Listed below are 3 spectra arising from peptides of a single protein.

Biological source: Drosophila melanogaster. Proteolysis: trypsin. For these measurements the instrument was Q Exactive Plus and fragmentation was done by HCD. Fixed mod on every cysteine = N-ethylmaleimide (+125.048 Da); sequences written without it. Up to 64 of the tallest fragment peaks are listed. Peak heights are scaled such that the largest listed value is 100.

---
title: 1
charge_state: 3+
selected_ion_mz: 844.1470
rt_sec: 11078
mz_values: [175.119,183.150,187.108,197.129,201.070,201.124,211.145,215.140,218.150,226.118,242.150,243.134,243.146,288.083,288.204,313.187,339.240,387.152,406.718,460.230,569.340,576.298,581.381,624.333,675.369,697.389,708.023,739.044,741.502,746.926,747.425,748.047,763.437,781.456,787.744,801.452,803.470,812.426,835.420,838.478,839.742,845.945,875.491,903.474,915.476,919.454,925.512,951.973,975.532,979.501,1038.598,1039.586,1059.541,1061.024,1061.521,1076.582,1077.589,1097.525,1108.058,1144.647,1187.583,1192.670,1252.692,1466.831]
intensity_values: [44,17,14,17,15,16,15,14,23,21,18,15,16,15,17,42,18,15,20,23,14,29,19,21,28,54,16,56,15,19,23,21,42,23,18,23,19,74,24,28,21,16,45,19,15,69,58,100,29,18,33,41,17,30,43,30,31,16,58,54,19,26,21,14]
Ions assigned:
| m/z | ion |
|---|---|
| 183.150 | int(PL-CO) |
| 187.108 | int(SV) |
| 197.129 | int(TI-H2O) |
| 201.124 | y2-NH3 |
| 211.145 | int(PL) |
| 215.140 | int(TI) |
| 218.150 | y2 |
| 226.118 | b2-NH3 |
| 243.146 | b2 |
| 339.240 | int(PLK) |
| 406.718 | y8++ |
| 569.340 | y11++ |
| 576.298 | y6 |
| 581.381 | b5 |
| 675.369 | y7 |
| 697.389 | b13++ |
| 746.926 | b14++ |
| 747.425 | b14++ isotope |
| 763.437 | b7-H2O |
| 781.456 | b7 |
| 801.452 | y23+++ |
| 803.470 | b15++ |
| 812.426 | y8 |
| 838.478 | precursor-NH3+++ |
| 875.491 | y17++ |
| 925.512 | y9 |
| 975.532 | y19++ |
| 1038.598 | y10 |
| 1039.586 | y20++ |
| 1077.589 | b20-NH3++ |
| 1144.647 | y22++ |
| 1192.670 | b23++ |
| 1252.692 | y12 |
| 1466.831 | y14 |
Putative peptide: KNPLKAEPSVTIDVLLHVSEAAAK (0.99)

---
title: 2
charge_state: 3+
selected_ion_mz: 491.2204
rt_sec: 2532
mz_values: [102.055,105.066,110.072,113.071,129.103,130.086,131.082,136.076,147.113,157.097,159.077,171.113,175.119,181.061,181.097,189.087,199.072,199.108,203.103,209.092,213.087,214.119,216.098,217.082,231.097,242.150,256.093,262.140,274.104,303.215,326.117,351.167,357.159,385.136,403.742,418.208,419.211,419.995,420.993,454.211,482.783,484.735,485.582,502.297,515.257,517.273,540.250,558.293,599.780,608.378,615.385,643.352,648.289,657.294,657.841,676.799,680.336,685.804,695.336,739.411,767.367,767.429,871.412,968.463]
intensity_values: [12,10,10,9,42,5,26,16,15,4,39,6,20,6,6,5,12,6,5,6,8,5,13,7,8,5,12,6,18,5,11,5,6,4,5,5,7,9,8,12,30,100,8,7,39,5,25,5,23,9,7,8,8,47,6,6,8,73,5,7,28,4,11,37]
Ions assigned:
| m/z | ion |
|---|---|
| 102.055 | Imm-E |
| 131.082 | a2 |
| 159.077 | b2 |
| 175.119 | y1 |
| 189.087 | int(DT-CO) |
| 199.072 | int(DT-H2O) |
| 203.103 | int(TE-CO) |
| 213.087 | int(TE-H2O) |
| 217.082 | int(DT) |
| 231.097 | int(TE) |
| 256.093 | b3-H2O |
| 274.104 | b3 |
| 326.117 | int(PC) |
| 357.159 | int(CK) |
| 418.208 | y3 |
| 454.211 | int(PCK) |
| 484.735 | y7++ |
| 515.257 | y4 |
| 540.250 | y8-H2O++ |
| 599.780 | y9++ |
| 643.352 | y5 |
| 648.289 | y10-H2O++ |
| 657.294 | y10++ |
| 676.799 | y11-H2O++ |
| 685.804 | y11++ |
| 871.412 | y6 |
| 968.463 | y7 |
Putative peptide: TGDTEPCKPNER (0.99)

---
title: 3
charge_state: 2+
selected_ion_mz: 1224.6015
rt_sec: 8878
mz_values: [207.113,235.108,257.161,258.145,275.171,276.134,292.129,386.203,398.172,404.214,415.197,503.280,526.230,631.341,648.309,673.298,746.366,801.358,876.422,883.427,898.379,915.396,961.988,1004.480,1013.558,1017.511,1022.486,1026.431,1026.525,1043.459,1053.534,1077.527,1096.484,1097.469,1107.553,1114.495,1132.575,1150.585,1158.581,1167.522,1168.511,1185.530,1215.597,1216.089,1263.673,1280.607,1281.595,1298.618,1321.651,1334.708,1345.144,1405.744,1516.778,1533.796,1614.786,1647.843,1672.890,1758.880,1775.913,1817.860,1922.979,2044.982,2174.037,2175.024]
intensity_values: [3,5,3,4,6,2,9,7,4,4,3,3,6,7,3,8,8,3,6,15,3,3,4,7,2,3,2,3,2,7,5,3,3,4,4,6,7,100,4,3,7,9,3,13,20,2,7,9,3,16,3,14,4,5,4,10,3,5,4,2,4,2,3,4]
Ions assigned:
| m/z | ion |
|---|---|
| 207.113 | a2 |
| 235.108 | b2 |
| 257.161 | y2-H2O |
| 258.145 | y2-NH3 |
| 275.171 | y2 |
| 276.134 | int(QF) |
| 292.129 | int(YQ) |
| 386.203 | y3-H2O |
| 398.172 | b3 |
| 404.214 | y3 |
| 503.280 | y4 |
| 526.230 | b4 |
| 631.341 | y5 |
| 648.309 | int(PGLHDQ) |
| 673.298 | b5 |
| 746.366 | y6 |
| 801.358 | b6 |
| 883.427 | y7 |
| 898.379 | b7-NH3 |
| 915.396 | b7 |
| 961.988 | y17++ |
| 1017.511 | y18-NH3++ |
| 1026.431 | b8-NH3 |
| 1043.459 | b8 |
| 1053.534 | y9 |
| 1096.484 | b9-H2O |
| 1097.469 | b9-NH3 |
| 1107.553 | y19++ |
| 1114.495 | b9 |
| 1132.575 | y10-H2O |
| 1150.585 | y10 |
| 1167.522 | b10-H2O |
| 1168.511 | b10-NH3 |
| 1185.530 | b10 |
| 1215.597 | precursor-H2O++ |
| 1216.089 | precursor-NH3++ |
| 1263.673 | y11 |
| 1280.607 | b11-H2O |
| 1281.595 | b11-NH3 |
| 1298.618 | b11 |
| 1334.708 | y12 |
| 1405.744 | y13 |
| 1516.778 | y14-NH3 |
| 1533.796 | y14 |
| 1647.843 | y15 |
| 1758.880 | y16-NH3 |
| 1775.913 | y16 |
| 1817.860 | b16 |
| 1922.979 | y17 |
| 2044.982 | b18 |
| 2174.037 | b19 |
| 2175.024 | b19 isotope |
Putative peptide: SFYQFQNQAALPGLHDQVEQK (0.99)

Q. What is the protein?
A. RNA helicase (Mtr4, Q9Y134).

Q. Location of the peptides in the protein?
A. SFYQFQNQAALPGLHDQVEQK (604-624), KNPLKAEPSVTIDVLLHVSEAAAK (701-724), TGDTEPCKPNER (725-736).

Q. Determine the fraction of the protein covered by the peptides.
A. The peptides include 57 of the 1055 residues of the protein (5%).